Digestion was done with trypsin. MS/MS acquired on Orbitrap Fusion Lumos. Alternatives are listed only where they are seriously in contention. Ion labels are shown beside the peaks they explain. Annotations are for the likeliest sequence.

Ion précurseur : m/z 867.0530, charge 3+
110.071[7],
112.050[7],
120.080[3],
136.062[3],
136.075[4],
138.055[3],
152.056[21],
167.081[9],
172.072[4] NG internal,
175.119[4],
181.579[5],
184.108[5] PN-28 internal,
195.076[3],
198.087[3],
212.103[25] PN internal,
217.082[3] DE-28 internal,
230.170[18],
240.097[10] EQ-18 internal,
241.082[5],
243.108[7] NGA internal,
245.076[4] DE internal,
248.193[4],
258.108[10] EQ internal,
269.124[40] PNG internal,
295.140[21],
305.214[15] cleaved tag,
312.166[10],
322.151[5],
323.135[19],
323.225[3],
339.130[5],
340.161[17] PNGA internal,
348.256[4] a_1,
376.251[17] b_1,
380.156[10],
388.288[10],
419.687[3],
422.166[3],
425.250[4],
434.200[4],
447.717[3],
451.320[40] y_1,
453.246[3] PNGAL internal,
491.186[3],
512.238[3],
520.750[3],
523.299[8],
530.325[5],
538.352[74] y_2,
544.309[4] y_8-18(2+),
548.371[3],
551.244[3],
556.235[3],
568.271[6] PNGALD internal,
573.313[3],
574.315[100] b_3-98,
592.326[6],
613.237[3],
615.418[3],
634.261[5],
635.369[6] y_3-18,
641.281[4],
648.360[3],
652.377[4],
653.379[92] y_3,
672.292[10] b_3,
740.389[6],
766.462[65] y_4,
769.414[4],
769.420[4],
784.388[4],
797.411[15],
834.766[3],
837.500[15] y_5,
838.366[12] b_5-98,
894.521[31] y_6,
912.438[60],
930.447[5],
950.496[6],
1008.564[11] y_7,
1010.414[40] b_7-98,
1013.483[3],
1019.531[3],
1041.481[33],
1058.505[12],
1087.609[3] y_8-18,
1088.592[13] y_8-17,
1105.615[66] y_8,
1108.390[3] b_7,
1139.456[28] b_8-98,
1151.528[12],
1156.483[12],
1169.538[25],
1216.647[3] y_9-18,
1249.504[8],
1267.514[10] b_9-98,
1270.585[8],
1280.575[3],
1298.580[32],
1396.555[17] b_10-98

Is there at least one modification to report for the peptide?
Yes, it is modified: a TMTpro tag on the N-terminus, phosphorylation on T3, phosphorylation on S5 and a TMTpro tag on K18.

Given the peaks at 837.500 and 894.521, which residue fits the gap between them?
A residue mass of 57.021, that of glycine (G), matches the observed gap of 57.021.

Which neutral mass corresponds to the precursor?
Multiplying (m/z − 1.00728) by 3 gives a neutral mass of 2598.137 Da.

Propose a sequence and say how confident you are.
(tmtpro)-ADT(ph)PS(ph)GDEQEPNGALDSK(tmtpro)
Estimated confidence: 0.99

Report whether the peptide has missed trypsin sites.
No, none.